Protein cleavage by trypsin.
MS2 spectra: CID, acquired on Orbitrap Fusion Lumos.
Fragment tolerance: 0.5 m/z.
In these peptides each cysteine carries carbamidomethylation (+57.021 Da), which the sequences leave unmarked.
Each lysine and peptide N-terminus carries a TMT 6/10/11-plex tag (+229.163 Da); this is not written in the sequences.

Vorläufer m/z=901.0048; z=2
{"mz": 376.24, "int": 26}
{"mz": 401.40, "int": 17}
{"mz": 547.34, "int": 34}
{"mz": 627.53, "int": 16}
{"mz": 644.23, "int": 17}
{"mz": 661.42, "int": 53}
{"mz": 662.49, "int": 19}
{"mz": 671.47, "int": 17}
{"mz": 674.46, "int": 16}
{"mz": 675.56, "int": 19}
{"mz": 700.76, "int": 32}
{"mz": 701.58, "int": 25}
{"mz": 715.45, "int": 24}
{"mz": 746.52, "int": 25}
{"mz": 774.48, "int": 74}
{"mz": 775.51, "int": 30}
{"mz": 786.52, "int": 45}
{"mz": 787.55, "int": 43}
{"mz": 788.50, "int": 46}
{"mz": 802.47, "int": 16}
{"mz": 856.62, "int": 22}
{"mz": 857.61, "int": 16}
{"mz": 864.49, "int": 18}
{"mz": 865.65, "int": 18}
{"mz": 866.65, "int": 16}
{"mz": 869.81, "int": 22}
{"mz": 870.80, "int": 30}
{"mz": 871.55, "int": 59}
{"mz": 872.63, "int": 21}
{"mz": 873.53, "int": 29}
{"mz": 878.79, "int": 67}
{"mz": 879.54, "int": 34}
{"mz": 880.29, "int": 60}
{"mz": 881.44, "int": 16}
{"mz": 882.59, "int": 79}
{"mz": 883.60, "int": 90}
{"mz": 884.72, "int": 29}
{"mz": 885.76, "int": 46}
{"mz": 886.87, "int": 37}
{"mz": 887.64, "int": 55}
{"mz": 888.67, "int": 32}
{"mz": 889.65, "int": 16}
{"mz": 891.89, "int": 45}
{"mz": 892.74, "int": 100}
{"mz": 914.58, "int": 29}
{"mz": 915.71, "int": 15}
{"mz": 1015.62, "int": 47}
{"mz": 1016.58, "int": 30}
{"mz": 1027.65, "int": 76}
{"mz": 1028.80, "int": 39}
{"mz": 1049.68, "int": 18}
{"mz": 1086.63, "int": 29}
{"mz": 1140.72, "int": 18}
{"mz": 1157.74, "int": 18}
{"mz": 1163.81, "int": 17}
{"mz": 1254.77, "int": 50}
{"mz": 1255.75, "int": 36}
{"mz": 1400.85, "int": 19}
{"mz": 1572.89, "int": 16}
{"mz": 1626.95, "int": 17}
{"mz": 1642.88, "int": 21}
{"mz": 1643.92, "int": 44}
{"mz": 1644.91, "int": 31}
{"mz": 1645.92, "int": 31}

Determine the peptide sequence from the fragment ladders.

The precursor, m/z 901.0048 with charge state 2+, has neutral mass 1799.995 Da.

y series, C-terminal residue first, counted from water plus a proton (19.018):
y? 401.40: +382.38 = residues not identified by this step
y? 715.45: +314.05 = maybe Q + W; order not shown
y? 786.52: +71.07 = A
y? 914.58: +128.06 = Q
y? 1027.65: +113.07 = L/I
y? 1140.72: +113.07 = L/I
y? 1254.77: +114.05 = N
Intact peptide (MH+) less the final y ion: 546.23 = maybe M + W, after taking off the terminal +229.16; order not shown

Reading from the N-terminal end, the b series starts at a proton (1.007):
b? 547.34: +546.33 = maybe M + W, after taking off the terminal +229.16; order not shown
b? 661.42: +114.08 = N
b? 774.48: +113.06 = L/I
b? 887.64: +113.16 = L/I
b? 1015.62: +127.98 = Q
b? 1086.63: +71.01 = A
b? 1157.74: +71.11 = A
b? 1400.85: +243.11 = maybe D + Q, or E + N, or G + W, or R + S; order not shown
b? 1626.95: +226.10 = maybe E + P, or L/I + L/I; order not shown
Whole peptide (MH+, less water) minus the last b ion: 156.04 = R

From these steps alone: {546.33}NLLQAA{243.11}{226.10}R. Read L as L or I.

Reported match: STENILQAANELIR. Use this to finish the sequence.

546.33 Da is (tmt)-STE, whose residues add up to 546.285.
243.11 Da is NE, whose residues add up to 243.086.
226.10 Da is LI, whose residues add up to 226.168.
Calculated mass 1799.994 Da; observed 1799.995 Da.

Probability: 0.99
Fragment annotation: 401.40: y_3; 547.34: b_3; 644.23: b_4-NH3 or y_5; 661.42: b_4; 662.49: b_4 isotope; 715.45: y_6; 746.52: a_5; 774.48: b_5; 775.51: b_5 isotope; 786.52: y_7; 887.64: b_6; 888.67: b_6 isotope; 891.89: precursor-H2O++; 914.58: y_8; 915.71: y_8 isotope; 1015.62: b_7; 1016.58: b_7 isotope; 1027.65: y_9; 1028.80: y_9 isotope; 1086.63: b_8; 1140.72: y_10; 1157.74: b_9; 1254.77: y_11; 1255.75: y_11 isotope; 1400.85: b_11; 1626.95: b_13